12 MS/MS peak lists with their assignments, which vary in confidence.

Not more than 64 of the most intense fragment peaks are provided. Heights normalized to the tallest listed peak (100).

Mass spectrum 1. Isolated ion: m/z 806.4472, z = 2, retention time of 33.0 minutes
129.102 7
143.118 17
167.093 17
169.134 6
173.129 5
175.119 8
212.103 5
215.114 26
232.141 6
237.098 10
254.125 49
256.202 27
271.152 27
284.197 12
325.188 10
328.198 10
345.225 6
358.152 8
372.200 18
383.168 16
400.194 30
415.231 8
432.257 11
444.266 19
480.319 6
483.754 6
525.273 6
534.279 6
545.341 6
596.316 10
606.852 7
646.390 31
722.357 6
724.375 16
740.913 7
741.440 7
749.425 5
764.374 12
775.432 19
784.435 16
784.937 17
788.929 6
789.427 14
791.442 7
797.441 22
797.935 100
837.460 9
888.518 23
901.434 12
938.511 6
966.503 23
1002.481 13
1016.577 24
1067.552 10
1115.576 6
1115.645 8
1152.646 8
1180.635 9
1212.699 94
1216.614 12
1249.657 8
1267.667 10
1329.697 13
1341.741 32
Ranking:
1. NREPVQLETLSIRG (99%)
Mass error: +3.6 ppm; Species: Homo sapiens
Ions assigned: 797.94 (prec-NH3++); 1212.70 (y11+); 254.13 (b2-NH3+); 1341.74 (y12+); 646.39 (y6+); 400.19 (b3+); 271.15 (b2+); 215.11 (y2-NH3+); 1016.58 (y9+); 888.52 (y8+); 966.50 (b8+); 797.44 (prec-H2O++); 775.43 (y7+); 372.20 (a3+); 724.38 (b6+); 383.17 (b3-NH3+); 432.26 (y4+); 325.19 (PVQ internal); 1267.67 (b11+); 596.32 (b5+); 328.20 (y3-NH3+); 1067.55 (b9+); 1180.64 (b10+); 837.46 (b7+); 1115.65 (y10+); 415.23 (y4-NH3+); 1152.65 (a10+); 1249.66 (b11-H2O+); 740.91 (y13-NH3++); 606.85 (y11++); 545.34 (y5+); 534.28 (b9++); 525.27 (b9-H2O++); 345.23 (y3+); 232.14 (y2+); 938.51 (a8+); 483.75 (b8++); 749.43 (y13++)

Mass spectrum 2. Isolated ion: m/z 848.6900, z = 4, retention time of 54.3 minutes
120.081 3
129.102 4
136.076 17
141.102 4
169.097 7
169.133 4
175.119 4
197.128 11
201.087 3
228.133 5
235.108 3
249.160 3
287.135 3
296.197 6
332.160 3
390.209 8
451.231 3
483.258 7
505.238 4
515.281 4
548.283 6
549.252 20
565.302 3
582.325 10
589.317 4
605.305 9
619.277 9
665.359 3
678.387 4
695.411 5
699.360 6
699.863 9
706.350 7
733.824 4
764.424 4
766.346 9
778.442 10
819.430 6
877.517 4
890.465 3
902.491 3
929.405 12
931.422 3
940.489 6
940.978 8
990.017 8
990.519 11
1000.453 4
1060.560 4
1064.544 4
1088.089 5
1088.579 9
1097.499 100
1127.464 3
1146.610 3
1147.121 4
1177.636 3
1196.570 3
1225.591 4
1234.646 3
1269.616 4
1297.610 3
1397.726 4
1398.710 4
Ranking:
1. KMKETAEAYLGQPVKHAVITVPAYFNDSQR (90%)
Mass error: -2.5 ppm; Species: Homo sapiens
Ions assigned: 1097.50 (y9+); 549.25 (y9++); 136.08 (immonium Y); 929.41 (y7+); 197.13 (PV internal); 766.35 (y6+); 619.28 (y5+); 390.21 (y3+); 169.10 (PA internal); 141.10 (PA-CO internal); 175.12 (y1+); 505.24 (y4+); 169.13 (PV-CO internal); 1000.45 (y8+); 1297.61 (y11+); 332.16 (PAY internal); 235.11 (AY internal); 120.08 (immonium F); 201.09 (AE internal); 1196.57 (y10+)

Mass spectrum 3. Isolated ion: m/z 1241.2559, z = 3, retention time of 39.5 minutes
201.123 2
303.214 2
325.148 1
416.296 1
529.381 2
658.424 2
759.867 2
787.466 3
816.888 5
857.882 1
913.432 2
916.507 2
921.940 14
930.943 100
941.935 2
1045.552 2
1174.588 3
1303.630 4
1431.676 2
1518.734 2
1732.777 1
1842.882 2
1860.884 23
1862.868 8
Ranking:
1. EEQFALALKMSEQEAREVNSQEEEEEELLRK (90%)
Mass error: -8.9 ppm; Species: Homo sapiens
Ions assigned: 930.94 (y15++); 1860.88 (y15+); 921.94 (y15-H2O++); 816.89 (y13++); 1303.63 (y10+); 1174.59 (y9+); 787.47 (y6+); 1045.55 (y8+); 916.51 (y7+); 658.42 (y5+); 759.87 (y12++); 529.38 (y4+); 303.21 (y2+); 1842.88 (y15-H2O+); 1518.73 (y12+); 416.30 (y3+)

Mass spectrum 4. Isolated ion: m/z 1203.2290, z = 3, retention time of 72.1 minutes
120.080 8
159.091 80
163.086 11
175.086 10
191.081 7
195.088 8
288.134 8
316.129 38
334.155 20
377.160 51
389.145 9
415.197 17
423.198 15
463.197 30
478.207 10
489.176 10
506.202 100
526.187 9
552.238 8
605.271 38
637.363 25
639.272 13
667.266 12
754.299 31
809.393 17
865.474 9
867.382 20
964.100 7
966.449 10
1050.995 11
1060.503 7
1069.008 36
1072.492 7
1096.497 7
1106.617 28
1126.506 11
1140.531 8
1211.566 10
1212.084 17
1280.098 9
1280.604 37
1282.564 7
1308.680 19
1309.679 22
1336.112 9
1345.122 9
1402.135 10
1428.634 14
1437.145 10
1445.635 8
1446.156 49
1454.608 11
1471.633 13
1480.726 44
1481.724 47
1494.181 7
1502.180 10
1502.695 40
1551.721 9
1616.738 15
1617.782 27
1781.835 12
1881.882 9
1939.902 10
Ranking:
1. (carb)-FWEVISDEHGIDPTGTYHGDSDLQLDRISVY (99%)
Mass error: +3.1 ppm; Species: Homo sapiens
Ions assigned: 506.20 (b3+); 159.09 (immonium W); 377.16 (b2+); 1481.72 (y13+ isotope); 1480.73 (y13+); 316.13 (WE internal); 605.27 (b4+); 1069.01 (y19++); 1106.62 (y9+); 1617.78 (y14+); 637.36 (y5+); 1309.68 (y11+ isotope); 1308.68 (y11+); 809.39 (y14++); 415.20 (WEV internal); 423.20 (HGID internal); 1428.63 (b25++); 1471.63 (b12+); 1126.51 (y20++); 163.09 (a1+); 478.21 (a3+); 1211.57 (y22++); 1502.18 (y27++); 1437.15 (y26-NH3++); 1402.14 (y25++); 1280.10 (y23++); 1336.11 (y24-NH3++); 865.47 (y7+); 1881.88 (y16+); 1551.72 (y28++); 120.08 (immonium F); 195.09 (HG internal); 288.13 (WE-CO internal); 1445.64 (y26++); 191.08 (b1+); 1060.50 (y19-NH3++)

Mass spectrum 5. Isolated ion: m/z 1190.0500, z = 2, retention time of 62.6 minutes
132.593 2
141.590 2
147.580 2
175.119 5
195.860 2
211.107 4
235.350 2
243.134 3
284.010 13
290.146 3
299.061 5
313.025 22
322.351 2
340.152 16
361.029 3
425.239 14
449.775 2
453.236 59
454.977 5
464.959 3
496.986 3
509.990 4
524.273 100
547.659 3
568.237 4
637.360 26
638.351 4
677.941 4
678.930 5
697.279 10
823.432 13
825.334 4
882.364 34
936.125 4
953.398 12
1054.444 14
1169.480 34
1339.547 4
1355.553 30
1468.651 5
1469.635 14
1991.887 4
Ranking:
1. VDSKPVN(deam)LGLWDTAGQEDYDR (75%)
2. VDSKPVNLGLWDTAGQEDYDR via the M+1 peak (15%)
Species: Homo sapiens
Ions assigned for the leading candidate: 1169.48 (y10+); 882.36 (y7+); 1355.55 (y11+); 1054.44 (y9+); 425.24 (PVN(deam)L internal); 953.40 (y8+); 697.28 (y5+); 175.12 (y1+); 1468.65 (y12+); 568.24 (y4+); 825.33 (y6+); 290.15 (y2+)

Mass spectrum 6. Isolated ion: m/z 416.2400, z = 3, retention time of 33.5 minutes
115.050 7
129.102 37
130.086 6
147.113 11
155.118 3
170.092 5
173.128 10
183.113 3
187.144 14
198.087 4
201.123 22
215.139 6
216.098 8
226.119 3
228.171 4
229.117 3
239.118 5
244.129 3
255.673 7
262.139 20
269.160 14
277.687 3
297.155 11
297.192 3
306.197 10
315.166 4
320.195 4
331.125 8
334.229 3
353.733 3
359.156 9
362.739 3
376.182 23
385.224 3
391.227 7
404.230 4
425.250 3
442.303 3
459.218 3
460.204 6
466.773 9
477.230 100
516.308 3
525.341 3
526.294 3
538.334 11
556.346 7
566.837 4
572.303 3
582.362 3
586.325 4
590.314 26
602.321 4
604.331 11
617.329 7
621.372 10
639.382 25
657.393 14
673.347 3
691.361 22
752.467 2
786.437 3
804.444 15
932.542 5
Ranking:
1. KAN(deam)KITITNDK (99%)
Mass error: +4.2 ppm
Ions assigned: 477.23 (y4+); 129.10 (y1-H2O+); 590.31 (y5+); 639.38 (b6-H2O+); 376.18 (y3+); 691.36 (y6+); 262.14 (y2+); 804.44 (y7+); 187.14 (IT-CO internal); 657.39 (b6+); 297.16 (b3-H2O+); 147.11 (y1+); 538.33 (b5-H2O+); 466.77 (y8++); 359.16 (y3-NH3+); 216.10 (TN internal); 331.13 (TND internal); 556.35 (b5+); 130.09 (y1-NH3+); 460.20 (y4-NH3+); 215.14 (IT internal); 239.12 (y4++); 932.54 (y8+); 315.17 (b3+); 198.09 (TN-H2O internal); 320.20 (b6-H2O++); 459.22 (y4-H2O+); 425.25 (b4-H2O+); 183.11 (b2-NH3+); 572.30 (y5-H2O+); 673.35 (y6-H2O+); 244.13 (y2-H2O+); 786.44 (y7-H2O+); 752.47 (b7-H2O+)

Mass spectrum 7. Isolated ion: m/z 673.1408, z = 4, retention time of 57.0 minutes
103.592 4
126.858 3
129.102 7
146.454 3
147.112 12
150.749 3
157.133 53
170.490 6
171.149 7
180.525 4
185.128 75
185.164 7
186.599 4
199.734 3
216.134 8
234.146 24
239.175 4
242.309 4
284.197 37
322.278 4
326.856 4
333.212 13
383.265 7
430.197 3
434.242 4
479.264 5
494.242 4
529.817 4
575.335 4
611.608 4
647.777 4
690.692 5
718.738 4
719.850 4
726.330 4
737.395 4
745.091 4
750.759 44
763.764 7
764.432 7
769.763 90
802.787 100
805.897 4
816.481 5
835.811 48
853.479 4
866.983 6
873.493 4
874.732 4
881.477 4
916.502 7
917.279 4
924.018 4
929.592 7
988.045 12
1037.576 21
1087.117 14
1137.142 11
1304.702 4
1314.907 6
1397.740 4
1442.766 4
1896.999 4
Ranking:
1. ALVVGPGLGRDDALLRNVQGILEVSK (90%)
Mass error: +2.0 ppm; Species: Homo sapiens
Ions assigned: 802.79 (y23+++); 769.76 (y22+++); 185.13 (b2+); 157.13 (a2+); 835.81 (y24+++); 750.76 (y21+++); 284.20 (b3+); 234.15 (y2+); 333.21 (y3+); 147.11 (y1+); 216.13 (y2-H2O+); 383.27 (b4+); 129.10 (y1-H2O+); 873.49 (y8+); 575.34 (y5+)

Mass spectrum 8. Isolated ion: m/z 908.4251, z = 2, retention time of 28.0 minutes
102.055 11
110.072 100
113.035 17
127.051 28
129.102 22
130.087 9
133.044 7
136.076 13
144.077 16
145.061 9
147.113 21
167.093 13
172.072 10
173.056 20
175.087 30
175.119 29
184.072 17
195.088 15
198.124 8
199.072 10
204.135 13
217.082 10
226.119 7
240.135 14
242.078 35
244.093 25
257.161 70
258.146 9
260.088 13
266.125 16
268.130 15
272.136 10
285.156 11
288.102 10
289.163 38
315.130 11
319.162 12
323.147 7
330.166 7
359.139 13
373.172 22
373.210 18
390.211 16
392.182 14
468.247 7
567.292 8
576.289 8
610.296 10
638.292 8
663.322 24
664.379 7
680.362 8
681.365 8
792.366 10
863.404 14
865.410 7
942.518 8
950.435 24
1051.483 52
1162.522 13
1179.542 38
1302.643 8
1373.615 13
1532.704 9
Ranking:
1. (ac)-SELAGHQTSAESWGTGR (95%)
Mass error: +9.5 ppm; Species: Homo sapiens
Ions assigned: 110.07 (immonium H); 1051.48 (y10+); 1179.54 (y11+); 175.12 (y1+); 663.32 (y6+); 950.44 (y9+); 266.13 (AGH internal); 390.21 (y4+); 863.40 (y8+); 1162.52 (y11-NH3+); 1373.62 (y13+); 102.06 (a1+); 792.37 (y7+); 576.29 (y5+); 323.15 (GHQ internal)

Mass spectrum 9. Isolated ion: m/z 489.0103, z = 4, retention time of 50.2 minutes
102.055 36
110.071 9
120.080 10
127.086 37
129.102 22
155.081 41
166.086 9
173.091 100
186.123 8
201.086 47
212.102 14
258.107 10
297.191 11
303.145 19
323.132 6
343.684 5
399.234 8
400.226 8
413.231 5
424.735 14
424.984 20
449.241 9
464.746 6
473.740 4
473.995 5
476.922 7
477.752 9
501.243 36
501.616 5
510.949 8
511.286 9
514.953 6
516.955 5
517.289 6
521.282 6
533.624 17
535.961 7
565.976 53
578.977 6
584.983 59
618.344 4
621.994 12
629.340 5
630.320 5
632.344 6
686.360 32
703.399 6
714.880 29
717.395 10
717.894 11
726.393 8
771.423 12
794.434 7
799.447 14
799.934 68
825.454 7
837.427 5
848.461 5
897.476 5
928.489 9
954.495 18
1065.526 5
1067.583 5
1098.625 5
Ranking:
1. AEGPGLSRTGVELGKPTHF (99%)
Mass error: +0.3 ppm; Species: Homo sapiens
Ions assigned: 173.09 (a2+); 799.93 (y15++); 584.98 (y17+++); 565.98 (y16+++); 201.09 (b2+); 155.08 (GP internal); 127.09 (GP-CO internal); 501.24 (y4+); 102.06 (immonium E); 686.36 (y6+); 714.88 (y13++); 424.98 (y16++++ isotope); 303.15 (y2+); 533.62 (y15+++); 799.45 (y7+); 424.74 (y16++++); 212.10 (GPG internal); 771.42 (y14++); 120.08 (immonium F); 258.11 (b3+); 110.07 (immonium H); 166.09 (y1+); 928.49 (y8+); 186.12 (GK internal); 400.23 (y7++); 476.92 (y13+++); 464.75 (y8++); 629.34 (y5+); 848.46 (y16++); 343.68 (y6++)

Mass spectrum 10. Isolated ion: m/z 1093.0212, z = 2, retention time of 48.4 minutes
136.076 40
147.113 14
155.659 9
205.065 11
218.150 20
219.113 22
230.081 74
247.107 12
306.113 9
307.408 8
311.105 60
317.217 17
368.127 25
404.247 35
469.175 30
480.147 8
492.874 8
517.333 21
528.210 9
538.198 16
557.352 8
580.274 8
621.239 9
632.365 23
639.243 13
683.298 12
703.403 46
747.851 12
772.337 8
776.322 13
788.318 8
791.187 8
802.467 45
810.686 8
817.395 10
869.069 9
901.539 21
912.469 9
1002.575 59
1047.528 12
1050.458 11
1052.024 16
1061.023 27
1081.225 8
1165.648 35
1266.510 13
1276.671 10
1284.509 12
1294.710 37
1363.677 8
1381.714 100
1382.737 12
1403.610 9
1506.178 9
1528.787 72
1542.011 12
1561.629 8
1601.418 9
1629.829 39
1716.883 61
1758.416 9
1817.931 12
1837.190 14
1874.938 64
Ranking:
1. YM(ox)GTSTFSEYTVVADISVAK (99%)
Mass error: -0.8 ppm; Species: Homo sapiens
Ions assigned: 1381.71 (y13+); 1528.79 (y14+); 1874.94 (y18+); 1716.88 (y16+); 311.11 (b2+); 1002.58 (y10+); 703.40 (y7+); 802.47 (y8+); 136.08 (immonium Y); 1629.83 (y15+); 1165.65 (y11+); 404.25 (y4+); 469.18 (b4+); 1061.02 (prec-CH4SO++); 368.13 (b3+); 632.37 (y6+); 517.33 (y5+); 901.54 (y9+); 218.15 (y2+); 317.22 (y3+); 538.20 (b5-H2O+); 147.11 (y1+); 1266.51 (b11-H2O+); 639.24 (b6-H2O+); 247.11 (b2-CH4SO+); 1817.93 (y17+); 1284.51 (b11+); 205.07 (M(ox)G internal); 1276.67 (y12-H2O+); 306.11 (M(ox)GT internal)

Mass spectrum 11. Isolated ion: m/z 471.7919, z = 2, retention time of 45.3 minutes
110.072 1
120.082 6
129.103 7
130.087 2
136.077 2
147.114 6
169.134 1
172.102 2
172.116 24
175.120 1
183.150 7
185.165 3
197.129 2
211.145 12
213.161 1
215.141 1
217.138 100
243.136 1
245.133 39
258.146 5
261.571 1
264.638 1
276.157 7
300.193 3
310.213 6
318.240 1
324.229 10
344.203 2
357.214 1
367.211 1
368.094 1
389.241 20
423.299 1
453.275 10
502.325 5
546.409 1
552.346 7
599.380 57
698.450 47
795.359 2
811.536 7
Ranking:
1. MIVPILEK (99%)
Mass error: +7.7 ppm; Species: Homo sapiens
Ions assigned: 217.14 (a2+); 599.38 (y5+); 698.45 (y6+); 245.13 (b2+); 389.24 (y3+); 211.15 (PI internal); 324.23 (PIL internal); 453.28 (PILE internal); 276.16 (y2+); 811.54 (y7+); 129.10 (y1-H2O+); 183.15 (PI-CO internal); 147.11 (y1+); 310.21 (IVP internal); 258.15 (y2-H2O+); 502.33 (y4+); 185.17 (IV-CO internal); 300.19 (y5++); 197.13 (VP internal); 344.20 (b3+); 130.09 (y1-NH3+); 169.13 (VP-CO internal); 423.30 (IVPI internal); 243.14 (LE internal); 213.16 (IV internal); 215.14 (LE-CO internal)

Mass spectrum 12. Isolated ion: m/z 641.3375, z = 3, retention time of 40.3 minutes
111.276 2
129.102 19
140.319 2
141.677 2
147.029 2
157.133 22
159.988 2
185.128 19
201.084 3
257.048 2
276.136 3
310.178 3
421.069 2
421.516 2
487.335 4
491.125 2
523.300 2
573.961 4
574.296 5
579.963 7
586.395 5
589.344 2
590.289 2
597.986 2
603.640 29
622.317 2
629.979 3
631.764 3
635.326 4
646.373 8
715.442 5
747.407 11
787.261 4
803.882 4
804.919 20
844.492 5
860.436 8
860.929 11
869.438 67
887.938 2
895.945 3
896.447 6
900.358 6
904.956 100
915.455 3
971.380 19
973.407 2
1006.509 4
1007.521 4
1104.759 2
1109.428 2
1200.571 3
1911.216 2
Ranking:
1. IAEDSDRKYEEVARKL (99%)
Mass error: +0.1 ppm; Species: Homo sapiens
Ions assigned: 904.96 (y15++); 869.44 (y14++); 603.64 (y15+++); 157.13 (a2+); 804.92 (y13++); 185.13 (b2+); 747.41 (y12++); 860.93 (y14-NH3++); 646.37 (y10++); 860.44 (y14-H2O++); 579.96 (y14+++); 896.45 (y15-NH3++); 844.49 (y7+); 586.40 (y5+); 715.44 (y6+); 635.33 (prec-H2O+++); 487.34 (y4+); 895.95 (b15++); 915.46 (b8+); 201.08 (AE internal)

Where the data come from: Source species: Homo sapiens. The spectra were recorded with HCD fragmentation.